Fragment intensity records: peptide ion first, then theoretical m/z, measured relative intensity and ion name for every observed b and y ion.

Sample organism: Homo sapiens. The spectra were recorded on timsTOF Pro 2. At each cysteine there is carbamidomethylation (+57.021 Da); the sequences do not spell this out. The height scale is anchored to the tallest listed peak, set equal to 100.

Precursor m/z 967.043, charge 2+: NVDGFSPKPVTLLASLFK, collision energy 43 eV
294.18 100 y2
386.17 60 b4
494.30 24 y4
533.24 93 b5
678.42 60 y6
1088.67 24 y10
1547.92 29 y14

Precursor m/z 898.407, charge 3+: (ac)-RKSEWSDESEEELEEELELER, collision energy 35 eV
523.75 47 y8++
638.78 10 b10++
767.82 41 b12++
817.38 29 y13++
824.36 74 b13++
939.41 10 y15++
1046.50 100 y8
1159.58 19 y9
1647.71 22 b13

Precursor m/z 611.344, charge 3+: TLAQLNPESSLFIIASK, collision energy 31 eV
234.14 34 y2
305.18 61 y3
414.23 95 b4
418.27 58 y4
527.32 12 b5
531.35 92 y5
596.33 35 y11++
641.36 29 b6
678.42 54 y6
738.41 51 b7
791.50 100 y7
878.53 34 y8
965.57 60 y9
1094.61 41 y10
1191.66 27 y11

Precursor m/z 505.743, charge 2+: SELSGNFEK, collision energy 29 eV
217.08 21 b2
276.16 81 y2
330.17 48 b3
417.20 18 b4
423.22 21 y3
474.22 73 b5
537.27 33 y4
594.29 88 y5
681.32 100 y6
794.40 68 y7

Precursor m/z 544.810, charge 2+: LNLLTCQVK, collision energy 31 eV
228.13 59 b2
246.18 91 y2
341.22 100 b3
454.30 42 b4
534.27 32 y4
635.32 77 y5
748.40 42 y6
861.49 88 y7
975.53 38 y8

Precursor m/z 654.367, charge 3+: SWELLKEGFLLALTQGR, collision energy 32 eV
360.20 57 y3
461.25 41 y4
516.25 87 b4
574.33 27 y5
645.37 100 y6
758.45 26 y7
1075.63 15 y10
1203.64 51 b10

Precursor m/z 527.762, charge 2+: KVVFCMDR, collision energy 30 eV
327.24 55 b3
421.19 45 y3
474.31 9 b4
581.22 20 y4
728.29 66 y5
827.35 100 y6
926.42 61 y7